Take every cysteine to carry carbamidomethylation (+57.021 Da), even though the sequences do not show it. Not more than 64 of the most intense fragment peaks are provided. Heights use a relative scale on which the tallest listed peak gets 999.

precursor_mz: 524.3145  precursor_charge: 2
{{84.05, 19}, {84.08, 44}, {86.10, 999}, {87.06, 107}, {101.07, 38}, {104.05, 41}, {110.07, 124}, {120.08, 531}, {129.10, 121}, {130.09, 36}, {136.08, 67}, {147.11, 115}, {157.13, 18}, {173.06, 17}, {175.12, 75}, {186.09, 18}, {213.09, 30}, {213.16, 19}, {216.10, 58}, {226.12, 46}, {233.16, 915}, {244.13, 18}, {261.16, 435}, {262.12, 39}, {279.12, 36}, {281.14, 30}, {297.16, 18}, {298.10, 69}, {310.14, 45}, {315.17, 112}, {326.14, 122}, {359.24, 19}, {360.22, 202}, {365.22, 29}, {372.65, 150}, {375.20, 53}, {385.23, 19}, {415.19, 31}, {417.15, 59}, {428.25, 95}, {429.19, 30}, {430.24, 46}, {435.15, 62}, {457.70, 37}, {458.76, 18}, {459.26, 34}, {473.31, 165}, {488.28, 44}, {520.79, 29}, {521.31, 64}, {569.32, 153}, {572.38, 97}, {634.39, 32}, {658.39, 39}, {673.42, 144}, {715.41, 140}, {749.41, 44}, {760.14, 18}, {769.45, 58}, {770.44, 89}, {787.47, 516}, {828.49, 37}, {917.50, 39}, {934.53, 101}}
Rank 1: LFNTVIVNK
Estimated confidence: 99%
Could also be: none close
Modified residues: none
Intensity explained: 74%
Cleavages seen: 8 of 8
Precursor neutral mass: 1046.614 Da
Order taken from the database: none
Assignments: 86.10 -> Imm-L/I, 233.16 -> a2, 120.08 -> Imm-F, 787.47 -> b7, 261.16 -> b2, 360.22 -> y3, 473.31 -> y4, 673.42 -> y6, 129.10 -> y1-18, 147.11 -> y1, 315.17 -> internal NTV, 87.06 -> Imm-N, 934.53 -> y8, 572.38 -> y5, 428.25 -> internal NTVI, 770.44 -> b7-17, 769.45 -> b7-18, 216.10 -> internal NT, 375.20 -> b3, 84.08 -> Imm-K-17, 262.12 -> internal FN, 917.50 -> y8-17, 130.09 -> y1-17, 459.26 -> y8-17^2, 385.23 -> y7-18^2, 213.16 -> internal VI, 458.76 -> y8-18^2, 297.16 -> internal NTV-18, 244.13 -> y2-17

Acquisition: The sample comes from Homo sapiens. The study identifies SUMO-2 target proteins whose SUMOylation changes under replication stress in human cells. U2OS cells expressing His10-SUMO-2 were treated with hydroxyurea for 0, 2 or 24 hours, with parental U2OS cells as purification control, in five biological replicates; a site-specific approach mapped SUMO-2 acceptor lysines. Recorded for this sample: strain: U2OS; extract: His10-SUMO-2 conjugate purification (denaturing). Digested with trypsin. The peptide ions were fragmented by HCD.